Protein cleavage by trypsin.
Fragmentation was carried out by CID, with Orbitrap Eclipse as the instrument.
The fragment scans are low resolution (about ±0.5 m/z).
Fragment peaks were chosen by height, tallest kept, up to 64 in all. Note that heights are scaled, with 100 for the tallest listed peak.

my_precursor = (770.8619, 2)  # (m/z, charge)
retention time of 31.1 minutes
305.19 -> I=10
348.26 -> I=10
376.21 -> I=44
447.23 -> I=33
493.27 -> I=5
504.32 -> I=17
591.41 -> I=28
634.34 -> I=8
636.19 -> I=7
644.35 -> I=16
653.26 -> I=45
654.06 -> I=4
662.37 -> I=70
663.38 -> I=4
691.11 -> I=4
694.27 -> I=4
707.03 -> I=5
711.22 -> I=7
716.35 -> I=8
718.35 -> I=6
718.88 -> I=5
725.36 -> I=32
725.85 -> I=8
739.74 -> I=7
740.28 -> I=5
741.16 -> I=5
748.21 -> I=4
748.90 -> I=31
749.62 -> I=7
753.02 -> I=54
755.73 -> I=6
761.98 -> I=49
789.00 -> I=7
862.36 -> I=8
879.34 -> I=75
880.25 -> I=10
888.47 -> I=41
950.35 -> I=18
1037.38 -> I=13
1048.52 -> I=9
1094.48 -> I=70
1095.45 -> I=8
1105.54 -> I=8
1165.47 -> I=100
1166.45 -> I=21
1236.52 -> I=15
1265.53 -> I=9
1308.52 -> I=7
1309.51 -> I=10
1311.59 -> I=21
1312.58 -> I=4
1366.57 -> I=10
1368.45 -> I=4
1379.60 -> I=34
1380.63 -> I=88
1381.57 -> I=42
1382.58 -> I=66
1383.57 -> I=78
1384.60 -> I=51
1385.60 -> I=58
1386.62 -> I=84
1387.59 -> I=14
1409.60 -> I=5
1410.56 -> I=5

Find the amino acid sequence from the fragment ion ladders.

Precursor m/z 770.8619 at 2+ works out to 1539.709 Da neutral mass.

y ions, from the C-terminus, starting at water plus a proton (19.018):
y 493.27: +474.25 = a gap, not read here
y 653.26: +159.99 = C(+57.02)
y 879.34: +226.08 = tentatively E + P, or L/I + L/I, order unknown
y 950.35: +71.01 = A
y 1037.38: +87.03 = S
y 1094.48: +57.10 = G
y 1165.47: +70.99 = A
Going from the last y ion to the whole peptide (MH+): 375.25 = A with the terminal +304.21

Starting from a proton (1.007), the b series reads from the N-terminus:
b1 376.21: +375.20 = A with the terminal +304.21
b2 447.23: +71.02 = A
b3 504.32: +57.09 = G
b4 591.41: +87.09 = S
b5 662.37: +70.96 = A
b7 888.47: +226.10 = tentatively E + P, or L/I + L/I, order unknown
b8 1048.52: +160.05 = C(+57.02)
b9 1105.54: +57.02 = G
b10 1265.53: +159.99 = C(+57.02)
b11 1366.57: +101.04 = T
Delta mass, final b ion to full peptide (MH+ minus water): 156.14 = R

Together the steps give [TMTpro]-AAGSA<gap 226.10>C[Carbamidomethyl]GC[Carbamidomethyl]TR, with each open stretch written as its mass.

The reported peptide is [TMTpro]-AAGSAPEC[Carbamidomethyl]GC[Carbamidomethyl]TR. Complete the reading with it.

226.10 Da is PE, whose residues add up to 226.095.
Calculated mass 1539.709 Da; observed 1539.709 Da.

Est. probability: 99%
Ions assigned: y11 (1165.47), y7 (879.34), y10 (1094.48), b5 (662.37), precursor-H2O^2 (761.98), y5 (653.26), b1 (376.21), b7 (888.47), b2 (447.23), b4 (591.41), y11 isotope (1166.45), y8 (950.35), b3 (504.32), b5-H2O (644.35), y9 (1037.38), a1 (348.26), y7 isotope (880.25), b11 (1366.57), b10 (1265.53), b8 (1048.52), b9 (1105.54), y7-NH3 (862.36), a5 (634.34), y10 isotope (1095.45), y5-NH3 (636.19), y4 (493.27), y5 isotope (654.06), b5 isotope (663.38)